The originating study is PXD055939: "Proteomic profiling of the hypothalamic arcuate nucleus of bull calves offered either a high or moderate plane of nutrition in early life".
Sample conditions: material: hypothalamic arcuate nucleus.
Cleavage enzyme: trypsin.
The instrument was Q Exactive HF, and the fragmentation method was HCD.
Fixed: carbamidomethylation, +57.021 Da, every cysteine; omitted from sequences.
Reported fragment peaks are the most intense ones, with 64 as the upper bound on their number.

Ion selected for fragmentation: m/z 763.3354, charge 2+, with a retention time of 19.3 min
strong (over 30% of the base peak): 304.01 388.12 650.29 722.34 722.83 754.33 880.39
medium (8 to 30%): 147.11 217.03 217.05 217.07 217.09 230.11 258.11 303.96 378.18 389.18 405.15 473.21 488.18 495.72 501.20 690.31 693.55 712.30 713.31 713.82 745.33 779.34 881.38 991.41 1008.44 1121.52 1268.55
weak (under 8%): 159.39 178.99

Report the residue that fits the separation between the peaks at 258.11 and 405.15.
The step is 147.04; methionine (M) with oxidation has residue mass 147.04 and matches it.

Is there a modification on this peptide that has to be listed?
Yes. To report: oxidation on M3.

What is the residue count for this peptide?
13 amino acid residues.

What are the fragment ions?
y1 147.11
y3 378.18
y6 650.29
y7 779.34
y8 880.39
y9 1008.44
y10 1121.52
y11 1268.55
b2 258.11
b3 405.15
y9-NH3 991.41
y9-H2O(2+) 495.72
y12-H2O(2+) 690.31
b3-NH3 388.12
b4-NH3 501.20
a2 230.11
precursor-H2O(2+) 754.33
int. M[Oxidation]LQ 389.18

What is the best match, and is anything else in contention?
QEM[Oxidation]LQTEGSQCAK [very strong]

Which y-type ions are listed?
y1, y3, y6, y7, y8, y9, y10 and y11.

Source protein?
V-type proton ATPase subunit H (ATP6V1H, O46563), residues 63 to 75.